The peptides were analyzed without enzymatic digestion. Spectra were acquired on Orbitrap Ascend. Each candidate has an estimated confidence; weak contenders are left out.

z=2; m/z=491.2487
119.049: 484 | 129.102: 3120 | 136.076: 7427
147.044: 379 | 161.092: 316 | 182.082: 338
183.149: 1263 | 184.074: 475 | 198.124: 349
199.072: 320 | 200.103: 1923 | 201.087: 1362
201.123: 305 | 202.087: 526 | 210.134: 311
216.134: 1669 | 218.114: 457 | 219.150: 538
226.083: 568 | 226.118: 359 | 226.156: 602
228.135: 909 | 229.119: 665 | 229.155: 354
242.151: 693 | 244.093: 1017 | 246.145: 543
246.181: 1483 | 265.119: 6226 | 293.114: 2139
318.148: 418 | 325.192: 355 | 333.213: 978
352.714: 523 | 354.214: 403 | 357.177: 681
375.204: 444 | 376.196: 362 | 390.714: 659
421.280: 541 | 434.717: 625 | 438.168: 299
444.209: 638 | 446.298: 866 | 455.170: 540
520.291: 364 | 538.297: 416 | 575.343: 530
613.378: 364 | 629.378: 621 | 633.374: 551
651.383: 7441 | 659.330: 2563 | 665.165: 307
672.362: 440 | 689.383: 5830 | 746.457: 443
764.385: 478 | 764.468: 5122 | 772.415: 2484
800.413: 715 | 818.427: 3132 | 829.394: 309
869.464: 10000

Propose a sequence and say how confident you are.
YENELSKV (99%)

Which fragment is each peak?
y2+ +KV	246.181
y3+ +S	333.213
y4+ +L	446.298
y5+ +E	575.343
y6+ +N	689.383
y7+ +E	818.427
b2+ +YE	293.114
y2-NH3+	229.155
y6-NH3+	672.362
y7-H2O+	800.413
a2+	265.119
NEL internal	357.177
NELS internal	444.209
imm(Y)	136.076

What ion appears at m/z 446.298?
You are looking at y4+ at m/z 446.298, which corresponds to the last 4 residues (LSKV), charge 1+.

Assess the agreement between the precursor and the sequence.
Calculated m/z 491.2480 implies an error of +1.4 ppm.